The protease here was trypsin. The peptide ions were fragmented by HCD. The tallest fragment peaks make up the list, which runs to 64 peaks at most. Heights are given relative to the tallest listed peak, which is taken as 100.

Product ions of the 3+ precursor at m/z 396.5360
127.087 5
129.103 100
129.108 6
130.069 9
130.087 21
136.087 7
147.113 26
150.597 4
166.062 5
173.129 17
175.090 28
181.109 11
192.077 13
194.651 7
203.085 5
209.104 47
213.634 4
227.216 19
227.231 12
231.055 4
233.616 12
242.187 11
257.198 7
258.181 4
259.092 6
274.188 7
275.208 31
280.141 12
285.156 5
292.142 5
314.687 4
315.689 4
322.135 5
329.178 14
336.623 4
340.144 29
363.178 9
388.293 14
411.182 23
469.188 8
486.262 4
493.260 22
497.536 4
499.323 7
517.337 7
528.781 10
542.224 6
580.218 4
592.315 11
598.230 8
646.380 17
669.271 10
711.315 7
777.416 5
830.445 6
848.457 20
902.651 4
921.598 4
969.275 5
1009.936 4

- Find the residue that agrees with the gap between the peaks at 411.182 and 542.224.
  The peaks are 131.042 apart, matching methionine (M) with residue mass 131.040.

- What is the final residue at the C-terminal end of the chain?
  Lysine, K.

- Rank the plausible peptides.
  MAHAMEEIKK (very high, 99%)

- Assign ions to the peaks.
  y1+ (147.113), y2+ (275.208), y3+ (388.293), y3++ (194.651), y4+ (517.337), y5+ (646.380), y6+ (777.416), y7+ (848.457), y8++ (493.260), y8+++ (329.178), y9++ (528.781), b2+ (203.085), b3+ (340.144), b4+ (411.182), b5+ (542.224), y1-H2O+ (129.103), y1-NH3+ (130.087), y2-H2O+ (257.198), y2-NH3+ (258.181), y4-H2O+ (499.323), y5-H2O++ (314.687), y7-H2O+ (830.445), b3-H2O+ (322.135), a2+ (175.090), int(AH-CO) (181.109), int(AH) (209.104), int(IK) (242.187), int(EE) (259.092), int(AHA) (280.141), int(HAME) (469.188)